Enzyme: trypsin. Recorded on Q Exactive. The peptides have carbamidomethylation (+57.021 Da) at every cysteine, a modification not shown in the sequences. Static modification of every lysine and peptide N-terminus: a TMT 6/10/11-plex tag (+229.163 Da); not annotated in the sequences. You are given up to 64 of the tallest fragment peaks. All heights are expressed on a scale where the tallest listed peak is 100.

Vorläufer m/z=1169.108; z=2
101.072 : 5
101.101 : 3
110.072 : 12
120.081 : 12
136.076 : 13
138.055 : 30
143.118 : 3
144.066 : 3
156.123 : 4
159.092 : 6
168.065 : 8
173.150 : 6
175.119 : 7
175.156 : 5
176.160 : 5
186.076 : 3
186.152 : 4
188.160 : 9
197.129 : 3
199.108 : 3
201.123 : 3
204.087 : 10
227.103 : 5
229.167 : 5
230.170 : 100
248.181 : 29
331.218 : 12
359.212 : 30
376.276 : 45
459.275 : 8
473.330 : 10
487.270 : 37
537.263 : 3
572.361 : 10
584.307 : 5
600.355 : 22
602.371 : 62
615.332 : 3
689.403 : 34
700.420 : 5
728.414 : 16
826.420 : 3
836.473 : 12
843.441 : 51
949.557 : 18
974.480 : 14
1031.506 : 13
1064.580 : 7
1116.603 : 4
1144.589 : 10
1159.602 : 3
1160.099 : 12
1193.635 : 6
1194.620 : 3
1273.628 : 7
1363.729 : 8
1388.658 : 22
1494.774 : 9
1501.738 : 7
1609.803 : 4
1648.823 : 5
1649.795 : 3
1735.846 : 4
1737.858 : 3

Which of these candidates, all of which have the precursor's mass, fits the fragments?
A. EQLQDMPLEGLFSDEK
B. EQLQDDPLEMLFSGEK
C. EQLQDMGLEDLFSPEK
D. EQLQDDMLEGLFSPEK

Answer: C

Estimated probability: 99%
Explained peaks:
101.072 → imm. Q
120.081 → imm. F
199.108 → int(PE-CO)
227.103 → int(PE)
230.170 → whole tag
331.218 → a1
359.212 → b1
376.276 → y1
459.275 → a2
487.270 → b2
572.361 → a3
600.355 → b3
602.371 → y3
689.403 → y4
700.420 → a4
728.414 → b4
826.420 → b5-NH3
836.473 → y5
843.441 → b5
949.557 → y6
974.480 → b6
1031.506 → b7
1064.580 → y7
1144.589 → b8
1160.099 → prec-H2O²⁺
1193.635 → y8
1273.628 → b9
1363.729 → y10
1388.658 → b10
1494.774 → y11
1501.738 → b11
1609.803 → y12
1648.823 → b12
1735.846 → b13
1737.858 → y13